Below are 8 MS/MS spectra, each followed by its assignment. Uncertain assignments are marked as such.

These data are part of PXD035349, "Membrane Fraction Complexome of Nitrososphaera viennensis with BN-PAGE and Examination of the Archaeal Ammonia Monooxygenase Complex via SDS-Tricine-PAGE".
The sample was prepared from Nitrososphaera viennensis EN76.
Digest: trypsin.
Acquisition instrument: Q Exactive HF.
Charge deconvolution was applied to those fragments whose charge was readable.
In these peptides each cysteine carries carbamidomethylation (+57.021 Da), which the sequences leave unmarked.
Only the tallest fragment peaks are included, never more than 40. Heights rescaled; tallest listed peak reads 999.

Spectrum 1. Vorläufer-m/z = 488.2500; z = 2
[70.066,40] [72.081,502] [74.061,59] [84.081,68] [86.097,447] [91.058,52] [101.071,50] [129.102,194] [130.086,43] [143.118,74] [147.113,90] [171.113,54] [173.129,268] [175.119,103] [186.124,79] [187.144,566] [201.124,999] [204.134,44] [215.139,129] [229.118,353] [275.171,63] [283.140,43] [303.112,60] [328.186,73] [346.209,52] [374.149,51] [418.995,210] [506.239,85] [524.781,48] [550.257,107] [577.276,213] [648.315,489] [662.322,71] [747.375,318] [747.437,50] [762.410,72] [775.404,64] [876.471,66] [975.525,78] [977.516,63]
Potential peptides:
1. DIVAACAAGK: 0.99
Assignments:
m/z 147.113: y1
m/z 204.134: y2
m/z 275.171: y3
m/z 346.209: y4
m/z 506.239: y5
m/z 577.276: y6
m/z 648.315: y7
m/z 747.375: y8
m/z 229.118: b2
m/z 328.186: b3
m/z 129.102: y1-H2O
m/z 130.086: y1-NH3
m/z 186.124: y2-H2O
m/z 201.124: a2
m/z 143.118: VA-CO internal
m/z 171.113: VA internal
m/z 303.112: AAC internal
m/z 374.149: AACA internal
m/z 72.081: immonium V
m/z 84.081: immonium K-NH3
m/z 86.097: immonium L/I

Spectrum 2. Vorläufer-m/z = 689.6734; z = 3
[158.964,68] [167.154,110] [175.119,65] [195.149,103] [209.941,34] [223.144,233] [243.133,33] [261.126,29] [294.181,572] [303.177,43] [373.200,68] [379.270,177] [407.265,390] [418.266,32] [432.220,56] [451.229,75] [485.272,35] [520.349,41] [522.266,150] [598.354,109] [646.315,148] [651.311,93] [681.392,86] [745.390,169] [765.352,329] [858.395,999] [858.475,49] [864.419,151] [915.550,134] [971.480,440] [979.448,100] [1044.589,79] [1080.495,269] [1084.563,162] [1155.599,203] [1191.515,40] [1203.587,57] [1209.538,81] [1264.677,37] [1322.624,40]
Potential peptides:
1. NKELLM[+15.9949]IETDVNEAFER: 0.99
Assignments:
m/z 175.119: y1
m/z 451.229: y3
m/z 522.266: y4
m/z 651.311: y5
m/z 765.352: y6
m/z 864.419: y7
m/z 979.448: y8
m/z 1080.495: y9
m/z 1209.538: y10
m/z 1322.624: y11
m/z 485.272: b4
m/z 598.354: b5
m/z 745.390: b6
m/z 373.200: b6²⁺
m/z 858.475: b7
m/z 1203.587: b10
m/z 1191.515: y10-H2O
m/z 681.392: b6-CH4SO

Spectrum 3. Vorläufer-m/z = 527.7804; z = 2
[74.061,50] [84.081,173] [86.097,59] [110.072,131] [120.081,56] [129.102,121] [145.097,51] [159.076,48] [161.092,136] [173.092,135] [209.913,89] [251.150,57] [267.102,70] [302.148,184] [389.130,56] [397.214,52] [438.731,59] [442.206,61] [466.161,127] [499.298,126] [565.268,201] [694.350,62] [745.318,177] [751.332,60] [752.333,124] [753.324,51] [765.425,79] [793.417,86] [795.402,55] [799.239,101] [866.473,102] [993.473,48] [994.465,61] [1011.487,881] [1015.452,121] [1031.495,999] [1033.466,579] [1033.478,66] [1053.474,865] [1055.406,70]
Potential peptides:
1. HLKGEEVTAA: 0.90
Assignments:
m/z 161.092: y2
m/z 251.150: b2
m/z 694.350: b6
m/z 793.417: b7
m/z 397.214: b7²⁺
m/z 438.731: b8-H2O²⁺
m/z 765.425: a7
m/z 74.061: immonium T
m/z 84.081: immonium K-NH3
m/z 86.097: immonium L/I
m/z 110.072: immonium H

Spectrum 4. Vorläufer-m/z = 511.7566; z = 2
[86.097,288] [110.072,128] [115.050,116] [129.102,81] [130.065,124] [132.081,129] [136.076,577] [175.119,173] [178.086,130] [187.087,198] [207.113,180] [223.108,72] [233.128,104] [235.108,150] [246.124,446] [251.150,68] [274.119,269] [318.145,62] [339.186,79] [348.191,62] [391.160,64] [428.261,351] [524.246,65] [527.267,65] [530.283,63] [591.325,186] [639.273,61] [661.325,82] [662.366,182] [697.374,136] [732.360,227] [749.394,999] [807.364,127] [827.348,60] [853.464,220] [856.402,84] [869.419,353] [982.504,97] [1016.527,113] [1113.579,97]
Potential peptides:
1. SWSAYPVGR: 0.99
Assignments:
m/z 175.119: y1
m/z 428.261: y4
m/z 591.325: y5
m/z 662.366: y6
m/z 749.394: y7
m/z 274.119: b2
m/z 732.360: y7-NH3
m/z 246.124: a2
m/z 207.113: AY-CO internal
m/z 235.108: AY internal
m/z 136.076: immonium Y

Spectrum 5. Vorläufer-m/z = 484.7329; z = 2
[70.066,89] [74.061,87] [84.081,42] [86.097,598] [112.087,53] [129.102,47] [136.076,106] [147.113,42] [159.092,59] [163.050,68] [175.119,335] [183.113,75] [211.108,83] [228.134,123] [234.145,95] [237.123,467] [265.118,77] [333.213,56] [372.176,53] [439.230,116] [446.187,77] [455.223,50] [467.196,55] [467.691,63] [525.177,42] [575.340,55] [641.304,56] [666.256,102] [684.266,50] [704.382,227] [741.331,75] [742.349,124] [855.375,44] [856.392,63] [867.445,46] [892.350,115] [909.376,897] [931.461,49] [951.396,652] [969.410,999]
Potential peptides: not identified

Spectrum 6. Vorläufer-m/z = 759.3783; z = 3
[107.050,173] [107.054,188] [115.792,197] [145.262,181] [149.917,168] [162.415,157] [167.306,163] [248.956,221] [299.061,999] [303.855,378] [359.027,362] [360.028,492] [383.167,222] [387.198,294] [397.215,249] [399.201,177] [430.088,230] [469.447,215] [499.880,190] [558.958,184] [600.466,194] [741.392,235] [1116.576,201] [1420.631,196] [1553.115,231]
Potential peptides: not identified

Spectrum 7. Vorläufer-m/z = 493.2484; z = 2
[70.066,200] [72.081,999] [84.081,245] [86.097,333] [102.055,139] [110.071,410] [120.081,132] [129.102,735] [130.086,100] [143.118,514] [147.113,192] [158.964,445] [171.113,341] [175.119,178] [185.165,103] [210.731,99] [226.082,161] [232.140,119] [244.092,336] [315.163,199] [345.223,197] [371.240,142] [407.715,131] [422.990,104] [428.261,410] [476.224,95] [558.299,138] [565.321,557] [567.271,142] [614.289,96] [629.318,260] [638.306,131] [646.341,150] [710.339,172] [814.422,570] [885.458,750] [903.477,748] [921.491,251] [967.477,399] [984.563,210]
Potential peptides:
1. ENLHM[+15.9949]IGR: 0.90
Assignments:
m/z 175.119: y1
m/z 232.140: y2
m/z 345.223: y3
m/z 629.318: y5
m/z 315.163: y5²⁺
m/z 244.092: b2
m/z 428.261: y4-CH4SO
m/z 565.321: y5-CH4SO
m/z 226.082: b2-H2O
m/z 476.224: b4-H2O
m/z 102.055: a1
m/z 86.097: immonium L/I
m/z 110.071: immonium H

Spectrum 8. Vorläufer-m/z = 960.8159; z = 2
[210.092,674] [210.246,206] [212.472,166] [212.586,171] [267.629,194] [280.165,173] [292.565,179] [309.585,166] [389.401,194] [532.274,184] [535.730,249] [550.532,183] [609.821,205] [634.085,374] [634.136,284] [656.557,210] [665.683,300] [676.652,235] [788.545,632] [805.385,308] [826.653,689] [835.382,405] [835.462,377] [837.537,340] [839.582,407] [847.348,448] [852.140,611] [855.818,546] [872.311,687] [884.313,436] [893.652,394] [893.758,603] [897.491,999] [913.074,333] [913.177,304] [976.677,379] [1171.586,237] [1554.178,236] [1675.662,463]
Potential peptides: unassigned